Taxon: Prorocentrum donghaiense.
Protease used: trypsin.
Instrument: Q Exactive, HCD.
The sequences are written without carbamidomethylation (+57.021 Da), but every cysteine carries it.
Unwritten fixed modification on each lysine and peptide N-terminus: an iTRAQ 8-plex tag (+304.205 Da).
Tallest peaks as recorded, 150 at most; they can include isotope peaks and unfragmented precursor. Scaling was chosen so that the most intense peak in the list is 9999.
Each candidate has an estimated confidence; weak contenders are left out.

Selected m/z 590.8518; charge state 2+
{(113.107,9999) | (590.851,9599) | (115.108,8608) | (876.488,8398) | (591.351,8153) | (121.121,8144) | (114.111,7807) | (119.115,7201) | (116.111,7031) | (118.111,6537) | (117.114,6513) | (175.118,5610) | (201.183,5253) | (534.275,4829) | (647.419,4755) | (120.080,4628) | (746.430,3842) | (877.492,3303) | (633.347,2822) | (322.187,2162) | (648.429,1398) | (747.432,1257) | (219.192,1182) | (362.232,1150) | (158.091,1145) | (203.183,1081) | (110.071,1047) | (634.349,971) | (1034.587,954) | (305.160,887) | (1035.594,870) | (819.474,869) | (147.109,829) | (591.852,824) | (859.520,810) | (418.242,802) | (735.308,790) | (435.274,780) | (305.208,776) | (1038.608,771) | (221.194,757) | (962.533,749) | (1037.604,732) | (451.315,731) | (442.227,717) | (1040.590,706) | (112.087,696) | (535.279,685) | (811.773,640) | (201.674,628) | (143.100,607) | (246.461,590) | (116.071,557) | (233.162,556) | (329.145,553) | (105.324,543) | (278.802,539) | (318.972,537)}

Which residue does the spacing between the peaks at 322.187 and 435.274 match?
A residue mass of 113.084, that of leucine or isoleucine (L/I), matches the observed gap of 113.087.

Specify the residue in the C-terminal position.
The residue is arginine (R).

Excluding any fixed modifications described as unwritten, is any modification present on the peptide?
No modifications to list.

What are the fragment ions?
y(1) 175.118 | y(2) 322.187 | y(3) 435.274 | y(5) 647.419 | y(7) 819.474 | b(1) 362.232 | b(3) 534.275 | b(4) 633.347 | b(5) 746.430 | b(6) 859.520 | y(1)-17 158.091 | y(2)-17 305.160 | y(3)-17 418.242 | precursor^2+ 590.851 | R-17 immonium 112.087 | whole tag 305.208 | reporter 113.107 | reporter 114.111 | reporter 115.108 | reporter 116.111 | reporter 117.114 | reporter 118.111 | reporter 119.115 | reporter 121.121 | b(3) isotope 535.279 | precursor^2+ isotope 591.351 | precursor^2+ 2nd isotope 591.852 | b(4) isotope 634.349 | b(5) isotope 747.432

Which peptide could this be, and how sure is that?
GGDVLIFR
Certainty: 0.99
Not ruled out: none close

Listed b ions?
b1, b3, b4, b5 and b6.

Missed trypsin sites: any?
No missed cleavages.

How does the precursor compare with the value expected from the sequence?
The calculated m/z is 590.8532, so the error is -2.4 ppm.